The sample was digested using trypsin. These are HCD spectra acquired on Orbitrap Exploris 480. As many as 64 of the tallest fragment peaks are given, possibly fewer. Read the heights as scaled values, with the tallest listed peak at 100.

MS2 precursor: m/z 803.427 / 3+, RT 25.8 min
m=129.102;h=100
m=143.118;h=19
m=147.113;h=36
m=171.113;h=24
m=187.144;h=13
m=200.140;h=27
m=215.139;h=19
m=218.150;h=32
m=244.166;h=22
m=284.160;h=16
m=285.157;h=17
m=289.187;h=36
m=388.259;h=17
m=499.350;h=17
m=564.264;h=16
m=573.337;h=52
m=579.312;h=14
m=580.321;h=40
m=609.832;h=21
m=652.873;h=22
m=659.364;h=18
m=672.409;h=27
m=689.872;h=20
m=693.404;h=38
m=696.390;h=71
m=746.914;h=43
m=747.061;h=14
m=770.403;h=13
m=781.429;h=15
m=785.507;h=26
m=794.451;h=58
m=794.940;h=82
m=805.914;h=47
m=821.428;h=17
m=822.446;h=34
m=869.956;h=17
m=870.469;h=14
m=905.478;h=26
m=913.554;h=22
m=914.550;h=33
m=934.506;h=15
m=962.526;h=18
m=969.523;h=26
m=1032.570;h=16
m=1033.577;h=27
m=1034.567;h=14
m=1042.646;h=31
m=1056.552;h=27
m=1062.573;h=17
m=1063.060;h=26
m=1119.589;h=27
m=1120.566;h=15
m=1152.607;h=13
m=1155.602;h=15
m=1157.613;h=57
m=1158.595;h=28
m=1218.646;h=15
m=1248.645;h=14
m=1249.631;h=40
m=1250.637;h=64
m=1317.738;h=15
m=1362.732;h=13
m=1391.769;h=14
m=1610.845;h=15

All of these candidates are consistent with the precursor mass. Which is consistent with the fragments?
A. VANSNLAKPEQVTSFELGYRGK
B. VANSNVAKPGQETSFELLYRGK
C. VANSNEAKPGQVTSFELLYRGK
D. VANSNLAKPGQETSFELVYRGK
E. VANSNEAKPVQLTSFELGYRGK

A: VANSNLAKPEQVTSFELGYRGK.

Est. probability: 99%
Explained peaks:
- y1, 147.113
- y5, 580.321
- y6, 693.404
- y7, 822.446
- y8, 969.523
- y9, 1056.552
- y10, 1157.613
- y10^2+, 579.312
- y14, 1610.845
- y14^2+, 805.914
- y15^2+, 869.956
- y16^2+, 905.478
- y19^2+, 1062.573
- y20^2+, 1119.589
- y21^3+, 770.403
- b2, 171.113
- b3, 285.157
- b11, 1152.607
- y1-H2O, 129.102
- b8-NH3, 781.429
- a2, 143.118
Probable co-eluting peptide: LTSFDKQLVGQVAAK [z=2] - b2 215.139, y2 218.150, y3 289.187, y4 388.259, y6 573.337, y7 672.409, y9 913.554, b9 1032.570